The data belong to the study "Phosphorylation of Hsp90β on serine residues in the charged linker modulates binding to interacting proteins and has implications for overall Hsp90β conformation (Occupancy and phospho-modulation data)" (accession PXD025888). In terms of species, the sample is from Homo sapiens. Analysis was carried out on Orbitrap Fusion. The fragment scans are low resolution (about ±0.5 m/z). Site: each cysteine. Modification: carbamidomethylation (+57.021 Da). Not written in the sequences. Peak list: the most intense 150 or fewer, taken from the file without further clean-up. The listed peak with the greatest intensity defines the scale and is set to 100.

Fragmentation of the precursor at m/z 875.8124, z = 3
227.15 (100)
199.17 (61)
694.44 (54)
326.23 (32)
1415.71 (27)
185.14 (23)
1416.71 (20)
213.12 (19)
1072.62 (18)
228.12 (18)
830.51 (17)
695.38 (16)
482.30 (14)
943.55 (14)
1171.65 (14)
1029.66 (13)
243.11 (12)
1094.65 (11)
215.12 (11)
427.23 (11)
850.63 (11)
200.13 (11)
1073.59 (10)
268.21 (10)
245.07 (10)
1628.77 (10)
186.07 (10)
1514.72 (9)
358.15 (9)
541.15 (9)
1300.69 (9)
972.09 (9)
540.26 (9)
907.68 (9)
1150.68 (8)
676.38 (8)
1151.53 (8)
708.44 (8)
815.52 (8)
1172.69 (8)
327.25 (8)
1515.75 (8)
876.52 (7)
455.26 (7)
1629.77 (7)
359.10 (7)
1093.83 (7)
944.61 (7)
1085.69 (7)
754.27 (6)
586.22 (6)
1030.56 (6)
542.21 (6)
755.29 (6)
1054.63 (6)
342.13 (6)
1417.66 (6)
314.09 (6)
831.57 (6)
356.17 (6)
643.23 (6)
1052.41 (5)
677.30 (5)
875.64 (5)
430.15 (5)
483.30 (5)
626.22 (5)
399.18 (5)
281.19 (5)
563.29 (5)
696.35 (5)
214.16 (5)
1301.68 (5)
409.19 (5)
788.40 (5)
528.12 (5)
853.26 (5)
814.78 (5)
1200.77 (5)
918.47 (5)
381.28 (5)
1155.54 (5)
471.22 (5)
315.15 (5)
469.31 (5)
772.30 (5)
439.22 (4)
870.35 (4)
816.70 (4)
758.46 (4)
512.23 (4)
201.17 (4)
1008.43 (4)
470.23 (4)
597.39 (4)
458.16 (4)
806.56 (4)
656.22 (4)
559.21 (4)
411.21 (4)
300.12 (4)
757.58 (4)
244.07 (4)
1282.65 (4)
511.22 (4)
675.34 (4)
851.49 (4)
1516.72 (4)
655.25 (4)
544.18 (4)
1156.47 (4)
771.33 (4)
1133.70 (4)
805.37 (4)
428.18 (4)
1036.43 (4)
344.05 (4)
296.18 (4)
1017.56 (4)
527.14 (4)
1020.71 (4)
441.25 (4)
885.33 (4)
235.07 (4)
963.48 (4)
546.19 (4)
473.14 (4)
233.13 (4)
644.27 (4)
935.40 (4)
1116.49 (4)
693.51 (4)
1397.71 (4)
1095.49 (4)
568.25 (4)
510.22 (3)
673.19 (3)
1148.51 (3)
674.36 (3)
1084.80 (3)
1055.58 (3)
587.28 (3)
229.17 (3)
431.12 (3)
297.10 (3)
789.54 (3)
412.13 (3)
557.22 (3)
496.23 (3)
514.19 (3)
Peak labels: 268.21 y2 | 381.28 y3 | 482.30 y4 | 597.39 y5 | 694.44 y6 | 830.51 y7 | 943.55 y8 | 1072.62 y9 | 1171.65 y10 | 1300.69 y11 | 1415.71 y12 | 708.44 y12++ | 1514.72 y13 | 1628.77 y14 | 850.63 y15++ | 907.68 y16++ | 972.09 y17++ | 1029.66 y18++ | 1150.68 y20++ | 227.15 b2 | 326.23 b3 | 439.22 b4 | 568.25 b5 | 676.38 y6-H2O | 1054.63 y9-H2O | 199.17 a2 | 540.26 a5 | 483.30 y4 M+1 | 695.38 y6 M+1 | 831.57 y7 M+1 | 944.61 y8 M+1 | 1073.59 y9 M+1 | 1172.69 y10 M+1 | 1301.68 y11 M+1 | 1416.71 y12 M+1 | 1515.75 y13 M+1 | 1629.77 y14 M+1
Putative peptide: LLVLEDENANVDEVELK[Label:13C(6)15N(2)]PDTLIK[Label:13C(6)15N(2)] [confident]
Theoretical neutral mass: 2624.4131 Da
Precursor mass error: +0.9 ppm
Cleavages seen: 20 of 22
From protein: Cullin-1 (CUL1, Q13616)
Species: Homo sapiens
Neutral mass: 2624.415 Da